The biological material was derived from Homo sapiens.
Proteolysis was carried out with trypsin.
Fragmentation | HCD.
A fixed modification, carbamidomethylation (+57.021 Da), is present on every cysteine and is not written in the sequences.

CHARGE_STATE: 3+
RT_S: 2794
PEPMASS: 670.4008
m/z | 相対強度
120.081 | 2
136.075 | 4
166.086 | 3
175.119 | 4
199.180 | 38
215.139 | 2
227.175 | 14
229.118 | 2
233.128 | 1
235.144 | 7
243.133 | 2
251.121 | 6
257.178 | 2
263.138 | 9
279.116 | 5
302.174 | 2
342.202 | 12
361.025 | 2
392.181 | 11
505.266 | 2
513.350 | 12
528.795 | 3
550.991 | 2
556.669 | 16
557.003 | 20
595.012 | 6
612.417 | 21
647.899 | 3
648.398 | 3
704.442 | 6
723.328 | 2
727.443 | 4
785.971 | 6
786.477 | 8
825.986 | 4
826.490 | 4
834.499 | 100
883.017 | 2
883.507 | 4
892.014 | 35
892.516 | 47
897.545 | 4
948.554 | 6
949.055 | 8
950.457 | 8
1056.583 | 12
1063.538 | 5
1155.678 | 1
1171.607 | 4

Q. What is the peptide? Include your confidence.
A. LLDPYIRIQGLDVPKLR
Match confidence: 99%

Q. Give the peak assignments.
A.
175.119: y1
513.350: y4
257.178: y4(2+)
612.417: y5
727.443: y6
897.545: y8
647.899: y11(2+)
704.442: y12(2+)
785.971: y13(2+)
834.499: y14(2+)
556.669: y14(3+)
892.014: y15(2+)
595.012: y15(3+)
948.554: y16(2+)
227.175: b2
342.202: b3
825.986: y14-17(2+)
883.507: y15-17(2+)
199.180: a2
229.118: LD internal
136.075: imm(Y)
557.003: y14(3+)+i
648.398: y11(2+)+i
786.477: y13(2+)+i
826.490: y14-17(2+)+i
892.516: y15(2+)+i
949.055: y16(2+)+i